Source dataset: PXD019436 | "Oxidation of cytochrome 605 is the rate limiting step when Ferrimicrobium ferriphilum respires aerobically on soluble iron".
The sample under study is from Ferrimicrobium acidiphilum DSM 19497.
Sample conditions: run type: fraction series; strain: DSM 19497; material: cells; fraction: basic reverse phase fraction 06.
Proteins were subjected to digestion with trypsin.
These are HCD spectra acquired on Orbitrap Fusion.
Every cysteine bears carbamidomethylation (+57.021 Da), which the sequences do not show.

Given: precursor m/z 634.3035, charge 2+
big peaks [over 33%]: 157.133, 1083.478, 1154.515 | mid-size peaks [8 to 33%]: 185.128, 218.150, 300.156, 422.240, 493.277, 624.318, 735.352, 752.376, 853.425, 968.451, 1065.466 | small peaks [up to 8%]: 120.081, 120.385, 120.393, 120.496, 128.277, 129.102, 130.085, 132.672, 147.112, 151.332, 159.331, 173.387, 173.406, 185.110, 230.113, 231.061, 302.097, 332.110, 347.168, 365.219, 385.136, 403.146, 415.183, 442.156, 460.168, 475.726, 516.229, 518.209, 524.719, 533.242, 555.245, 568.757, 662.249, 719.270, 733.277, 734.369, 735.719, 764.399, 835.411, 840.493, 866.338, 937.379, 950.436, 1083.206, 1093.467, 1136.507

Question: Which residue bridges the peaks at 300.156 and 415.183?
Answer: The difference is 115.027, which corresponds to aspartate (D), residue mass 115.027.

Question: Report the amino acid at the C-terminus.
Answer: Lysine [K].

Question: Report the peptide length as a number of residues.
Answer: The peptide is 12 residues long.

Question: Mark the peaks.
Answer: 120.081 is immonium F | 129.102 is y1-H2O+ | 130.085 is y1-NH3+ | 147.112 is y1+ | 157.133 is a2+ | 185.128 is b2+ | 218.150 is y2+ | 230.113 is internal-TQ | 231.061 is internal-DD | 300.156 is b3+ | 302.097 is internal-ADD | 332.110 is internal-DDT | 365.219 is y3+ | 403.146 is internal-ADDT | 415.183 is b4+ | 422.240 is y4+ | 460.168 is internal-DDTQ | 475.726 is y9-H2O++ | 493.277 is y5+ | 516.229 is b5+ | 533.242 is y10-H2O++ | 568.757 is y11-H2O++ | 624.318 is y6+ | 735.352 is y7-NH3+ | 752.376 is y7+ | 835.411 is y8-H2O+ | 853.425 is y8+ | 950.436 is y9-H2O+ | 968.451 is y9+ | 1065.466 is y10-H2O+ | 1083.478 is y10+ | 1136.507 is y11-H2O+ | 1154.515 is y11+

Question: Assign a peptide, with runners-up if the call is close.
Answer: {"LADDTQMAGFAK": "confident"}

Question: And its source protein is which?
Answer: Proline--tRNA ligase (proS, A0A0D8FWE4), residues 313 to 324.

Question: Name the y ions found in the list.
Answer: y1, y2, y3, y4, y5, y6, y7, y8, y9, y10 and y11.

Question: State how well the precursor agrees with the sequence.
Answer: The calculated m/z comes out at 634.3030, for an error of +0.8 ppm.